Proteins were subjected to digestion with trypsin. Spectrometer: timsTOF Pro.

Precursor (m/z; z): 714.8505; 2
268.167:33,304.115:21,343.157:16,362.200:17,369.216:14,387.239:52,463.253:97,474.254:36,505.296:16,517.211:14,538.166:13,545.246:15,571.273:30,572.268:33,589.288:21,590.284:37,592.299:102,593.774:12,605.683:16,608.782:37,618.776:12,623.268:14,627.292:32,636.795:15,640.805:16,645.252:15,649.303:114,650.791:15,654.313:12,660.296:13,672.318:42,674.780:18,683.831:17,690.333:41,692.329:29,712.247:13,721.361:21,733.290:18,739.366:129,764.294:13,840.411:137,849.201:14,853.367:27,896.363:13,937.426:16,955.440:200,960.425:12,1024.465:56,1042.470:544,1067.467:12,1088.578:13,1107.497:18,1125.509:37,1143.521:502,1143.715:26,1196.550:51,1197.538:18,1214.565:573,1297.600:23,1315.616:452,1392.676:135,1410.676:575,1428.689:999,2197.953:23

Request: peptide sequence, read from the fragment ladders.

The precursor ion (m/z 714.8505, charge 2+) has a neutral mass of 1427.686 Da.

For the y series, read from the C-terminus and start from water plus a proton (19.018):
y? 362.200: +343.182 = unidentified residues
y? 463.253: +101.053 = T
y? 592.299: +129.046 = E
y? 739.366: +147.067 = F
y? 840.411: +101.045 = T
y? 955.440: +115.029 = D
y? 1042.470: +87.030 = S
y? 1143.521: +101.051 = T
y? 1214.565: +71.044 = A
y? 1315.616: +101.051 = T
Gap between the last y ion and the whole peptide (MH+): 113.08 = L/I

Start at 1.007 (a proton) and follow the b series from the N-terminus:
b? 474.254: +473.247 = unidentified residues
b? 589.288: +115.034 = D
b? 690.333: +101.045 = T

What the steps support is LTATSDTFET[343.182 Da]; they leave the rest open. L stands for leucine or isoleucine, which have the same mass.

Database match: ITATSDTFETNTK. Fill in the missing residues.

NTK accounts for the 343.182 gap (calc. 343.186).
Its calculated mass is 1427.678 Da, and the precursor gives 1427.686.

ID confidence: confident, 99%
Matched peaks: b(3)-H2O (268.167), internal TSD (304.115), y(3) (362.200), b(4)-H2O (369.216), y(4) (463.253), b(5) (474.254), b(6)-H2O (571.273), y(10)(2+) (572.268), b(6) (589.288), y(5) (592.299), y(12)-H2O(2+) (649.303), b(7)-H2O (672.318), b(7) (690.333), y(6)-H2O (721.361), y(6) (739.366), y(7) (840.411), y(8)-H2O (937.426), y(8) (955.440), y(9)-H2O (1024.465), y(9) (1042.470), y(10)-H2O (1125.509), y(10) (1143.521), y(11)-H2O (1196.550), y(11)-NH3 (1197.538), y(11) (1214.565), y(12)-H2O (1297.600), y(12) (1315.616), precursor (1428.689)